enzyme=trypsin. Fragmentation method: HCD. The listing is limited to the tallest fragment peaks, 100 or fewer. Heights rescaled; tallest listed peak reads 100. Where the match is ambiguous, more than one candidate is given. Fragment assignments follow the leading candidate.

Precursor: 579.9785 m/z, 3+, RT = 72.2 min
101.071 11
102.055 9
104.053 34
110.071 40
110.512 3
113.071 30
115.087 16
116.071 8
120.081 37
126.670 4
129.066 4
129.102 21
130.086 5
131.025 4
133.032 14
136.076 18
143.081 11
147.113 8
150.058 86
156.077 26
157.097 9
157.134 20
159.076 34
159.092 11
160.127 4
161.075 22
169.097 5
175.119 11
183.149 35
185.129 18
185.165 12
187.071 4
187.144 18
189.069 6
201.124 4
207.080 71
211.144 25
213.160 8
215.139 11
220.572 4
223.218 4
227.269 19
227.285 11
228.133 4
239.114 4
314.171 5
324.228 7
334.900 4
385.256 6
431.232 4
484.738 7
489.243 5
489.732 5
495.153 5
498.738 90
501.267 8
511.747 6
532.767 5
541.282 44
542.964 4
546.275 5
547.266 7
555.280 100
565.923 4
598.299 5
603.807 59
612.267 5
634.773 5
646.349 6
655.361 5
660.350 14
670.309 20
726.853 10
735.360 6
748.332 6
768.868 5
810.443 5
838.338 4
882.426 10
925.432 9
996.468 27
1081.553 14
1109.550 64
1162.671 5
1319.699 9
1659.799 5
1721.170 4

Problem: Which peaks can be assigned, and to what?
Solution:
mz,ion
150.058,y1
207.080,y2
185.129,b2
314.171,b3
598.299,b5
735.360,b6
882.426,b7
996.468,b8
498.738,b8++
1109.550,b9
555.280,b9++
603.807,b10++
1319.699,b11
660.350,b11++
189.069,y2-H2O
489.732,b8-H2O++
546.275,b9-H2O++
157.134,a2
1081.553,a9
129.102,internal-VG-CO
157.097,internal-VG
183.149,internal-LP-CO
185.165,internal-LV-CO
211.144,internal-LP
213.160,internal-LV
228.133,internal-NL
324.228,internal-LPL
102.055,E immonium
104.053,M immonium
110.071,H immonium
120.081,F immonium

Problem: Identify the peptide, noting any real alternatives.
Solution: LAEFHHFNLPLLVGM (confidence 0.99)